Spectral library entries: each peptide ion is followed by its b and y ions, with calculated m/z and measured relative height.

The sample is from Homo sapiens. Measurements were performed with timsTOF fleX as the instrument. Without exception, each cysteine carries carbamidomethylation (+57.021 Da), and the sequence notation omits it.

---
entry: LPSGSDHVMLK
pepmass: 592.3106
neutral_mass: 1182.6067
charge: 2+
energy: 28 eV
mz: [391.24, 442.23, 490.31, 627.36, 694.32, 742.39, 793.38, 829.42, 886.45, 924.42, 973.48, 1037.51, 1070.53]
intensity: [6724, 3606, 9019, 9507, 9019, 3606, 4426, 3936, 6392, 10000, 8359, 5410, 7705]
ion: ["y3+", "b5+", "y4+", "y5+", "b7+", "y6+", "b8+", "y7+", "y8+", "b9+", "y9+", "b10+", "y10+"]

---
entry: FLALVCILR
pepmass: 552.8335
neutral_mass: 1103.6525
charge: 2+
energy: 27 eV
mz: [261.16, 332.20, 445.28, 561.32, 660.39, 773.47, 817.46, 844.51, 957.59]
intensity: [3210, 1743, 2202, 2891, 5596, 4724, 2339, 10000, 2202]
ion: ["b2+", "b3+", "b4+", "y4+", "y5+", "y6+", "b7+", "y7+", "y8+"]

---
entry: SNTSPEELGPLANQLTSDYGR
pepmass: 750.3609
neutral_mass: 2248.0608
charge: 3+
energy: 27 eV
mz: [390.16, 510.23, 597.26, 667.84, 696.35, 698.31, 745.30, 752.89, 811.39, 858.38, 930.46, 939.45, 1024.50, 1053.50, 1125.54, 1196.58]
intensity: [5479, 3096, 4048, 4524, 6030, 7778, 4365, 4285, 1111, 5396, 10000, 1587, 5317, 4602, 3967, 3333]
ion: ["b4+", "y4+", "y5+", "y12++", "y13++", "y6+", "b7+", "y14++", "y7+", "b8+", "y17++", "y8+", "y19++", "y9+", "b11+", "b12+"]

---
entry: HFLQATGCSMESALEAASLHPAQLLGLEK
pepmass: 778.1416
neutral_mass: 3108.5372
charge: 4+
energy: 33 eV
mz: [349.68, 446.26, 501.73, 526.28, 559.34, 597.31, 609.86, 631.77, 653.38, 675.28, 688.90, 698.36, 724.42, 755.38, 767.34, 788.94, 800.49, 845.48, 871.52, 881.00, 915.41, 924.51, 968.58, 989.04, 1002.45, 1054.56, 1098.07, 1133.49, 1178.09, 1305.75]
intensity: [980, 3921, 7061, 1863, 5586, 5981, 10000, 7061, 9512, 2354, 4314, 3726, 2646, 2942, 6079, 7646, 3430, 7744, 4119, 4509, 4902, 4902, 883, 8628, 5786, 5586, 6177, 8335, 883, 2255]
ion: ["b6++", "y4+", "b9++", "b4+", "y5+", "b5+", "y11++", "b11++", "y12++", "b12++", "y13++", "b6+", "y14++", "b7+", "b14++", "y15++", "y7+", "y16++", "y8+", "y17++", "b8+", "y18++", "y9+", "y19++", "b9+", "y20++", "y21++", "b10+", "y22++", "y12+"]

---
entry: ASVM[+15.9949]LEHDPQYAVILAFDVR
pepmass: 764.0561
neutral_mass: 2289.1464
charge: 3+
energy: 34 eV
mz: [274.19, 360.71, 405.18, 536.28, 562.76, 607.32, 644.29, 647.31, 679.81, 696.39, 720.40, 729.34, 784.37, 785.88, 833.49, 842.42, 899.39, 932.56, 943.49, 996.45, 1003.59, 1124.50, 1166.66, 1457.67]
intensity: [3579, 1368, 2791, 4895, 2158, 3315, 7739, 2316, 7896, 2053, 7261, 632, 2421, 3264, 10000, 4946, 579, 3894, 6211, 1685, 1210, 4263, 2368, 2211]
ion: ["y2+", "y6++", "b4+", "y4+", "b10++", "y5+", "b11++", "b6+", "b12++", "y12++", "y6+", "b13++", "b7+", "b14++", "y7+", "b15++", "b8+", "y8+", "y16++", "b9+", "y9+", "b10+", "y10+", "b13+"]

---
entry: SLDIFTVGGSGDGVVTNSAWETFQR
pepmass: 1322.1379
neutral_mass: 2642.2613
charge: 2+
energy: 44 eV
mz: [303.18, 450.25, 551.29, 680.34, 776.42, 866.42, 890.46, 977.49, 1149.54, 1305.63, 1404.70, 1494.73, 1505.75]
intensity: [4429, 1285, 7427, 6143, 3000, 10000, 6572, 6572, 7715, 5713, 1285, 6714, 6855]
ion: ["y2+", "y3+", "y4+", "y5+", "b7+", "y6+", "b9+", "b10+", "b12+", "b14+", "b15+", "y13+", "b16+"]